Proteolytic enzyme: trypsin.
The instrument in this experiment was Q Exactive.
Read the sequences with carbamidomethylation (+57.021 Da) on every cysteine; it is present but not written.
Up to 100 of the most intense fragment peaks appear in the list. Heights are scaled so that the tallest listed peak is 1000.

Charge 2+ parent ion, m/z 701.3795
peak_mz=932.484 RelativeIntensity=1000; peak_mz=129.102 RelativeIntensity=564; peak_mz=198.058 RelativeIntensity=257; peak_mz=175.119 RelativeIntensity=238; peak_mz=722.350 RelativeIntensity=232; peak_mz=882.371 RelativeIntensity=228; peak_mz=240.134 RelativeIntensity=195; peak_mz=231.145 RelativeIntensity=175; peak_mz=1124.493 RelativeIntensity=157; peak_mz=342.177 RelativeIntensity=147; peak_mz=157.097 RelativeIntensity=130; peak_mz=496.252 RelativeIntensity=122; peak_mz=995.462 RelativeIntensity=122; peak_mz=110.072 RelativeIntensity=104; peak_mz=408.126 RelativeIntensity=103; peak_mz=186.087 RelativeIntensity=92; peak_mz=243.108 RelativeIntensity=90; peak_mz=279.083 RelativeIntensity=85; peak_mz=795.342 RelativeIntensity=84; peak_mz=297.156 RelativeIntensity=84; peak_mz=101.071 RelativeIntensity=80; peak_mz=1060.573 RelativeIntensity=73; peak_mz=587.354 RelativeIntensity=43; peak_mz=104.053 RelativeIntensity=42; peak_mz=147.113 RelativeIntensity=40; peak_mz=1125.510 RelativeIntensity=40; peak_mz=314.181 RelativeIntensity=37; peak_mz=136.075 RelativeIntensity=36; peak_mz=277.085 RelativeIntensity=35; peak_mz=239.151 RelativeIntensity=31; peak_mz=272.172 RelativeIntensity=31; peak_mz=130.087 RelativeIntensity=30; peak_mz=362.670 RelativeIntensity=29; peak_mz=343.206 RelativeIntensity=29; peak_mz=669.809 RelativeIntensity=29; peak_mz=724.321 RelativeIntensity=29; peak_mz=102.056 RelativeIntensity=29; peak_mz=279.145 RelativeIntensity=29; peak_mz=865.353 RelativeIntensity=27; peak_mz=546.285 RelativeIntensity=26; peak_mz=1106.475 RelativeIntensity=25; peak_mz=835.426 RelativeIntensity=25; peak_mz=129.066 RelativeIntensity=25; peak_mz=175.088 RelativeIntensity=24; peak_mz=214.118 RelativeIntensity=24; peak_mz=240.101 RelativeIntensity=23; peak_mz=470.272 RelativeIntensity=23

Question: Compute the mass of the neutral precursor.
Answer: 1400.744 Da, which is the difference m/z − 1.00728 multiplied by 2.

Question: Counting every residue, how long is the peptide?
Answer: Length: 13 residues.

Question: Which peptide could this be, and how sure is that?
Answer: VGGQKPIPEGYTR (secure, 99%)

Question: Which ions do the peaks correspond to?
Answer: 175.119 -> y1 | 496.252 -> y4 | 722.350 -> y6 | 835.426 -> y7 | 932.484 -> y8 | 1060.573 -> y9 | 157.097 -> b2 | 214.118 -> b3 | 342.177 -> b4 | 470.272 -> b5 | 129.102 -> a2 | 314.181 -> a4 | 186.087 -> internal GQ | 243.108 -> internal GGQ | 101.071 -> imm Q | 102.056 -> imm E | 136.075 -> imm Y
Likely co-fragmented peptide: M(ox)MELSANSSCTR, charge 2, m/z 701.79; its peaks: 279.083 -> b2 | 408.126 -> b3 | 795.342 -> y7 | 882.371 -> y8 | 995.462 -> y9 | 1124.493 -> y10